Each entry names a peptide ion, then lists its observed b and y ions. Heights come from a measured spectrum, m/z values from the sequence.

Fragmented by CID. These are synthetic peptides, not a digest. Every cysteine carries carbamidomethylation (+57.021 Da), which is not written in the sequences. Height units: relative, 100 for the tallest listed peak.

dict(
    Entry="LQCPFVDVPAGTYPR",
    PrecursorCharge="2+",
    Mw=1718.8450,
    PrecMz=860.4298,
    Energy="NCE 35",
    peaks={272.172: (2, "y2"), 402.181: (21, "b3"), 435.235: (5, "y3"), 488.248: (1, "y9^2"), 536.283: (1, "y4"), 593.304: (4, "y5"), 611.317: (1, "y11^2"), 646.302: (3, "b5"), 659.843: (3, "y12^2"), 664.341: (2, "y6"), 739.858: (100, "y13^2"), 745.370: (18, "b6"), 761.394: (70, "y7"), 803.888: (3, "y14^2"), 959.466: (31, "b8"), 975.489: (37, "y9"), 1074.558: (8, "y10"), 1127.555: (2, "b10"), 1221.626: (2, "y11"), 1285.625: (4, "b12"), 1318.679: (52, "y12"), 1448.688: (2, "b13"), 1478.710: (10, "y13")}
)

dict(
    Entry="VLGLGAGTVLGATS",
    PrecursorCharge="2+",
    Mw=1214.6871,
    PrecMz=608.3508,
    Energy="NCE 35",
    peaks={207.098: (27, "y2"), 270.181: (9, "b3"), 335.156: (18, "y4"), 383.265: (27, "b4"), 440.287: (9, "b5"), 448.240: (73, "y5"), 511.324: (45, "b6"), 547.309: (55, "y6"), 568.345: (27, "b7"), 648.356: (9, "y7"), 669.393: (18, "b8"), 705.378: (45, "y8"), 768.461: (64, "b9"), 833.436: (36, "y10"), 881.545: (100, "b10"), 938.567: (18, "b11"), 1003.542: (18, "y12"), 1009.604: (100, "b12"), 1110.652: (18, "b13")}
)

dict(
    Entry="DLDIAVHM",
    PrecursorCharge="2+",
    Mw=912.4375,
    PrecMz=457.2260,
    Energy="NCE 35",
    peaks={150.058: (2, "y1"), 229.118: (39, "b2"), 287.117: (57, "y2"), 343.171: (4, "y6^2"), 344.145: (52, "b3"), 382.701: (4, "b7^2"), 386.186: (22, "y3"), 399.713: (4, "y7^2"), 528.266: (16, "b5"), 570.307: (29, "y5"), 627.335: (29, "b6"), 685.334: (100, "y6"), 764.394: (9, "b7")}
)

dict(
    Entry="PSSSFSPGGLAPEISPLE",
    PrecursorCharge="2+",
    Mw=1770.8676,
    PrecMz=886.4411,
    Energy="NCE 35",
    peaks={358.197: (9, "y3"), 359.156: (3, "b4"), 445.229: (16, "y4"), 506.225: (6, "b5"), 558.313: (2, "y5"), 593.257: (14, "b6"), 747.331: (3, "b8"), 784.409: (100, "y7"), 804.352: (5, "b9"), 855.446: (59, "y8"), 917.436: (51, "b10"), 968.530: (2, "y9"), 988.473: (83, "b11"), 1025.551: (2, "y10"), 1082.573: (1, "y11"), 1179.626: (32, "y12"), 1214.569: (2, "b13"), 1266.658: (12, "y13"), 1327.653: (22, "b14"), 1413.726: (2, "y14"), 1414.685: (13, "b15")}
)

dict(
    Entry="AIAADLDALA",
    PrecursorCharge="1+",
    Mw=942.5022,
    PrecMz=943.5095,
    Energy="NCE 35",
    peaks={442.230: (1, "b5"), 555.314: (3, "b6"), 670.341: (8, "b7"), 688.351: (2, "y7"), 741.378: (41, "b8"), 759.388: (3, "y8"), 854.462: (100, "b9")}
)

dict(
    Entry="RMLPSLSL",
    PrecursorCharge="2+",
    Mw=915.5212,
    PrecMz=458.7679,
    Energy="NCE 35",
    peaks={132.102: (5, "y1"), 219.134: (56, "y2"), 288.149: (2, "b2"), 332.218: (5, "y3"), 349.705: (7, "b6^2"), 393.221: (100, "b7^2"), 401.233: (40, "b3"), 419.250: (2, "y4"), 498.286: (4, "b4"), 516.303: (37, "y5"), 585.318: (9, "b5"), 629.387: (2, "y6"), 698.402: (99, "b6"), 785.434: (66, "b7")}
)

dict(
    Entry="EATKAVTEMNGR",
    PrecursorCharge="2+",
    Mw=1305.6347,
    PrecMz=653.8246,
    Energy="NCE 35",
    peaks={232.140: (3, "y2"), 302.135: (3, "b3"), 346.183: (4, "y3"), 403.695: (3, "y7^2"), 430.230: (12, "b4"), 439.213: (4, "y8^2"), 477.224: (24, "y4"), 481.237: (1, "b9^2"), 501.267: (12, "b5"), 503.261: (28, "y9^2"), 538.258: (4, "b10^2"), 553.785: (41, "y10^2"), 566.769: (5, "b11^2"), 589.303: (37, "y11^2"), 600.335: (28, "b6"), 606.266: (29, "y5"), 701.383: (5, "b7"), 707.314: (76, "y6"), 806.383: (92, "y7"), 830.425: (8, "b8"), 877.420: (100, "y8"), 961.466: (5, "b9"), 1005.515: (7, "y9"), 1106.562: (1, "y10")}
)

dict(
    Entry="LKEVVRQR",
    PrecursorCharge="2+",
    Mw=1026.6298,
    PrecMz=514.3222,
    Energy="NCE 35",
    peaks={175.119: (50, "y1"), 242.186: (31, "b2"), 279.677: (2, "y4^2"), 285.186: (7, "b5^2"), 303.178: (37, "y2"), 329.211: (100, "y5^2"), 363.237: (4, "b6^2"), 371.229: (39, "b3"), 393.733: (60, "y6^2"), 427.266: (18, "b7^2"), 457.780: (71, "y7^2"), 459.279: (21, "y3"), 470.297: (17, "b4"), 558.347: (25, "y4"), 569.366: (11, "b5"), 657.415: (31, "y5"), 725.467: (27, "b6"), 786.458: (35, "y6"), 853.525: (46, "b7")}
)

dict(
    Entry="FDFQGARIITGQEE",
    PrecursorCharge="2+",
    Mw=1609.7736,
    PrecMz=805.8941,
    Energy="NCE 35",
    peaks={263.103: (1, "b2"), 277.103: (5, "y2"), 405.162: (3, "y3"), 410.171: (2, "b3"), 462.183: (10, "y4"), 538.230: (3, "b4"), 563.231: (46, "y5"), 575.306: (2, "b10^2"), 595.251: (2, "b5"), 601.312: (4, "y11^2"), 603.817: (1, "b11^2"), 666.288: (5, "b6"), 667.846: (13, "b12^2"), 674.846: (13, "y12^2"), 676.315: (21, "y6"), 732.360: (37, "y13^2"), 789.399: (8, "y7"), 822.389: (10, "b7"), 935.473: (21, "b8"), 945.500: (10, "y8"), 1016.537: (4, "y9"), 1048.557: (100, "b9"), 1073.559: (14, "y10"), 1149.605: (48, "b10"), 1201.617: (2, "y11"), 1206.627: (8, "b11"), 1334.685: (21, "b12")}
)

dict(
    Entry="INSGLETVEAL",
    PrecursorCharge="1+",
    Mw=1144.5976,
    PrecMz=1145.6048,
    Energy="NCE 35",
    peaks={485.272: (2, "b5"), 532.298: (2, "y5"), 614.314: (12, "b6"), 661.340: (5, "y6"), 715.362: (8, "b7"), 774.424: (1, "y7"), 814.430: (54, "b8"), 831.446: (3, "y8"), 918.478: (12, "y9"), 943.473: (46, "b9"), 1014.510: (100, "b10"), 1032.521: (4, "y10")}
)

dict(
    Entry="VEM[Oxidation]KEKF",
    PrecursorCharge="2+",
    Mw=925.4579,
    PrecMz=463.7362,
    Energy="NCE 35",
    peaks={166.086: (26, "y1"), 229.118: (57, "b2"), 276.163: (9, "y4^2"), 294.181: (17, "y2"), 349.681: (83, "y5^2"), 376.154: (11, "b3"), 381.197: (100, "b6^2"), 414.202: (40, "y6^2"), 423.224: (26, "y3"), 504.249: (11, "b4"), 551.319: (29, "y4"), 633.291: (29, "b5"), 698.354: (86, "y5"), 761.386: (43, "b6"), 827.397: (14, "y6")}
)